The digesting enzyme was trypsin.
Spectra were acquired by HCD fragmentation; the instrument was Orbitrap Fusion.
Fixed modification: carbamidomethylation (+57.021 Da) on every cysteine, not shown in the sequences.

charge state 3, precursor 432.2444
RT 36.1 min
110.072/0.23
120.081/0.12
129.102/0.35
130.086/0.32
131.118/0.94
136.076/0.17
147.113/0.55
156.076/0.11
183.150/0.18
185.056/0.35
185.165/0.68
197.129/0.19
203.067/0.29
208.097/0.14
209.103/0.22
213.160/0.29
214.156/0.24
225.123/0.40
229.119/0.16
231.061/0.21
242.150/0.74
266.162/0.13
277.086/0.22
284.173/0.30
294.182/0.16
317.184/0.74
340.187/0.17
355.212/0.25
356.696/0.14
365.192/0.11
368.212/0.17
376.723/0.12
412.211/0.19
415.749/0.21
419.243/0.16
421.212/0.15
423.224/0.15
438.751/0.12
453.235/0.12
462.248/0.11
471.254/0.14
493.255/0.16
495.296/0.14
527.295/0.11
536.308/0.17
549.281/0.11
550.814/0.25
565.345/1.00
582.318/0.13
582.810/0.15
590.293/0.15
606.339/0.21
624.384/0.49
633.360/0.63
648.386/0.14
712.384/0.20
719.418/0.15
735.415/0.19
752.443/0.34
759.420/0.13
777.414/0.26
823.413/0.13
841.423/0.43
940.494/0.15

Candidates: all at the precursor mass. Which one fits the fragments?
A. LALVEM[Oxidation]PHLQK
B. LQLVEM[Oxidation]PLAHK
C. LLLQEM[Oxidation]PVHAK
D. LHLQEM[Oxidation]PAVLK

Answer: B

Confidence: confident
Assignments: y5 (565.345); b2 (242.150); y1 (147.113); y7 (841.423); b2-NH3 (225.123); y1-H2O (129.102); y1-NH3 (130.086); y2 (284.173); y3 (355.212); a2 (214.156); imm H (110.072); y6 (712.384); y7-H2O 2+ (412.211); internal PLAH (419.243); y8 (940.494); y10-NH3 2+ (582.810); y7 2+ (421.212); y6-CH4SO (648.386); y6 2+ (356.696); y9-CH4SO 2+ (495.296); y10-H2O 2+ (582.318); y7-H2O (823.413); y2-H2O (266.162); y9 2+ (527.295)